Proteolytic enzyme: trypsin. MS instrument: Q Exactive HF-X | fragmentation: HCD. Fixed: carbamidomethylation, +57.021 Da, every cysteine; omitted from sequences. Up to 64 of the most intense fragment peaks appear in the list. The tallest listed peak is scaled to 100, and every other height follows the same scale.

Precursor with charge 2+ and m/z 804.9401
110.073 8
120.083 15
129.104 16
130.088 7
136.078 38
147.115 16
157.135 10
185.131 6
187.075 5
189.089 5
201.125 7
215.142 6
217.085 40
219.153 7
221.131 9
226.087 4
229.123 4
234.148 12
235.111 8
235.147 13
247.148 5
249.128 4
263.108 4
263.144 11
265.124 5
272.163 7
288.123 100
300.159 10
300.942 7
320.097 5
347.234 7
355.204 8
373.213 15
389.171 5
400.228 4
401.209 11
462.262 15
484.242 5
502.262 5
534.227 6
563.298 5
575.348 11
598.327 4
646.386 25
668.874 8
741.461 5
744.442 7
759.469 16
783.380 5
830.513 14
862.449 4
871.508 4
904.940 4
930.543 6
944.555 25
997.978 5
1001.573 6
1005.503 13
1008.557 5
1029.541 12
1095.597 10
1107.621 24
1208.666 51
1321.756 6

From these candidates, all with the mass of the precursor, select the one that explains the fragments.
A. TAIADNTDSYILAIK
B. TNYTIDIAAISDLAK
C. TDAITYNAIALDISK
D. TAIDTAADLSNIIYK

Choice C (TDAITYNAIALDISK). For the b and y ions, the match counts are 1 for A, 2 for B, 15 for C and 4 for D.

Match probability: 99%
Peak labels: b3 at 288.123 | y11 at 1208.666 | b2 at 217.085 | Y immonium at 136.078 | y9 at 944.555 | y6 at 646.386 | y10 at 1107.621 | y7 at 759.469 | y1-18 at 129.104 | y1 at 147.115 | y4 at 462.262 | a4 at 373.213 | y8 at 830.513 | y2 at 234.148 | y5 at 575.348 | b4 at 401.209 | int DAI at 300.159 | int AI-28 at 157.135 | int IS at 201.125 | y3 at 347.234 | y1-17 at 130.088 | y12 at 1321.756 | int IT at 215.142 | int AI at 185.131 | b5 at 502.262 | a2 at 189.089 | b5-18 at 484.242 | int DA at 187.075 | int TY at 265.124 | y7-18 at 741.461 | int LD at 229.123